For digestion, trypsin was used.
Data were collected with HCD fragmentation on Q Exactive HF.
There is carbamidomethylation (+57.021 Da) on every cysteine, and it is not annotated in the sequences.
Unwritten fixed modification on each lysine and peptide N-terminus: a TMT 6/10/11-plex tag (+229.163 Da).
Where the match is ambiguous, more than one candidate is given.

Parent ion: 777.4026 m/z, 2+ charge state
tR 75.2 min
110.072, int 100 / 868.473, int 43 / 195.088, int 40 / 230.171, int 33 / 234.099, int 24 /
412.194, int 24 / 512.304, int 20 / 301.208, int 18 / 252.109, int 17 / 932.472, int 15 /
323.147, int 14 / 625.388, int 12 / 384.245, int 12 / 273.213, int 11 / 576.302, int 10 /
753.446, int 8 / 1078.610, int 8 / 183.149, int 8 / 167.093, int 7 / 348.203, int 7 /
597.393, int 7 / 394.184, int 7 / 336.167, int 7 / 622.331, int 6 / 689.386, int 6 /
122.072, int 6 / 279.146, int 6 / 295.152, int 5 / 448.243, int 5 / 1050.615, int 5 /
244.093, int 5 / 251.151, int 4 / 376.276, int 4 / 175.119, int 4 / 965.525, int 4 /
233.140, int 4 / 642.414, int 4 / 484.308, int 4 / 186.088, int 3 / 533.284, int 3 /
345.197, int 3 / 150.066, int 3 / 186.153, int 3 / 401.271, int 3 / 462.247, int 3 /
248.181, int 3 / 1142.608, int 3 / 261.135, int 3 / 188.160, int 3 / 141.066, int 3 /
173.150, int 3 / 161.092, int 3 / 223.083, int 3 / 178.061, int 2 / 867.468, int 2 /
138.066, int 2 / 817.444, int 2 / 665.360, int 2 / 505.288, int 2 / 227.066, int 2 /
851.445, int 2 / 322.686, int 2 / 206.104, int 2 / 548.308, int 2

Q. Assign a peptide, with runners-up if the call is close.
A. AM(+15.99)QLQDPIHGGAA
Probability correct: 99%

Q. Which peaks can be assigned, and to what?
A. Imm-H at 110.072 | y2 at 161.092 | internal GGA at 186.088 | cleaved tag at 230.171 | internal HGG at 252.109 | a1 at 273.213 | b1 at 301.208 | internal HGGA at 323.147 | internal PIH at 348.203 | b2-CH4SO at 384.245 | y5 at 412.194 | b2 at 448.243 | internal PIHGG at 462.247 | b3-CH4SO at 512.304 | internal PIHGGA at 533.284 | a3 at 548.308 | b3 at 576.302 | y7 at 622.331 | b4-CH4SO at 625.388 | b4 at 689.386 | b5-CH4SO at 753.446 | b5 at 817.444 | b6-CH4SO at 868.473 | b6 at 932.472 | b7-CH4SO at 965.525 | b8-CH4SO at 1078.610 | b8 at 1142.608

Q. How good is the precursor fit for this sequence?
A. Compared with the calculated m/z (777.4008), the error amounts to +2.3 ppm.

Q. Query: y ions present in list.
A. y2, y5 and y7.

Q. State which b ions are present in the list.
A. b1, b2, b3, b4, b5, b6 and b8.